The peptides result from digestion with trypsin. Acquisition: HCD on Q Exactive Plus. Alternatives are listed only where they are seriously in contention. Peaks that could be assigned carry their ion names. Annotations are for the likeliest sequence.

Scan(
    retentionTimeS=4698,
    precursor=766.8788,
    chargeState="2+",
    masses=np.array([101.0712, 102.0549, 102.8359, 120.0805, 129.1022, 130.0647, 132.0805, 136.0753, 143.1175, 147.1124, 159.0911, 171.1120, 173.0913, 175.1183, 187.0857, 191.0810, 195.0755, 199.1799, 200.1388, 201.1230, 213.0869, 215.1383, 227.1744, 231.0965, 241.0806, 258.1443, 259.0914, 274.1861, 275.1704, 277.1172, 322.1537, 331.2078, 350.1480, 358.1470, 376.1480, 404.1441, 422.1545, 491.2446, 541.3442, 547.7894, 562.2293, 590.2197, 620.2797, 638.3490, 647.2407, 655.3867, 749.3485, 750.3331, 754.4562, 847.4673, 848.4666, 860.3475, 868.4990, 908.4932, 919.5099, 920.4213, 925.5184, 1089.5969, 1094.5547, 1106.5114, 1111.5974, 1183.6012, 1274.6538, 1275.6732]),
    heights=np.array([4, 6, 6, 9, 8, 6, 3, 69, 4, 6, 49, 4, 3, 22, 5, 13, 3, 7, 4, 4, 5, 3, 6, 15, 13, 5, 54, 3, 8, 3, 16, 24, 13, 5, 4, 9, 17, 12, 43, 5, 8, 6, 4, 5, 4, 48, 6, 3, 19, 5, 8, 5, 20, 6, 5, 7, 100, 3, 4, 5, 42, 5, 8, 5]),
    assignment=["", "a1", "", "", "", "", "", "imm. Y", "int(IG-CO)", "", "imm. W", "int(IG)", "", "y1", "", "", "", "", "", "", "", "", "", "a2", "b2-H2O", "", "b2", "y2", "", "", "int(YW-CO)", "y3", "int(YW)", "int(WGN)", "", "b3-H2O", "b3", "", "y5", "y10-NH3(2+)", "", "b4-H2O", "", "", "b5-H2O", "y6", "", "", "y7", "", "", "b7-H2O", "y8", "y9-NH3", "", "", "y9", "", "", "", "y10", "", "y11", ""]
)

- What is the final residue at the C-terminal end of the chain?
  Residue: arginine (R).

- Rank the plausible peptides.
  1. EEYWGNVNPIGVR, 99%

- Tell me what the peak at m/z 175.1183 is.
  m/z 175.1183 is due to y1, that is, the last residue (R), charge 1+.